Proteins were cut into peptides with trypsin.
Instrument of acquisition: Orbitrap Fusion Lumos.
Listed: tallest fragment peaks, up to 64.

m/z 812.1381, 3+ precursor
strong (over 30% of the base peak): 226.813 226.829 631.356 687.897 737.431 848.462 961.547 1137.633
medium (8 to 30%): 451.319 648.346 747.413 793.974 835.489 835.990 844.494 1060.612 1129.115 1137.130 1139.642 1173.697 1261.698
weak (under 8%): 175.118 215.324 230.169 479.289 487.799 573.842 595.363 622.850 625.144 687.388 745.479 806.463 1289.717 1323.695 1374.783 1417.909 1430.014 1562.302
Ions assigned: 175.118 -> y1 | 648.346 -> y5 | 747.413 -> y6 | 848.462 -> y7 | 961.547 -> y8 | 1060.612 -> y9 | 1173.697 -> y10 | 487.799 -> b6^2+ | 573.842 -> b8^2+ | 1261.698 -> b9 | 631.356 -> b9^2+ | 1374.783 -> b10 | 687.897 -> b10^2+ | 737.431 -> b11^2+ | 793.974 -> b12^2+ | 844.494 -> b13^2+ | 479.289 -> b6-NH3^2+ | 835.489 -> b13-H2O^2+ | 835.990 -> b13-NH3^2+ | 806.463 -> precursor-NH3^3+
Matches:
  (+304.21)-LREGITATDLVLTVTQMLR (confidence 0.99)
Modifications: a TMTpro tag on the N-terminus; Molecular formula: C100[13C]7H189N27[15N]2O32S; Theoretical neutral mass: 2433.3950 Da; Precursor mass error: -1.0 ppm; Backbone bonds with an ion: 9 of 18; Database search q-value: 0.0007; Measured neutral mass: 2433.392 Da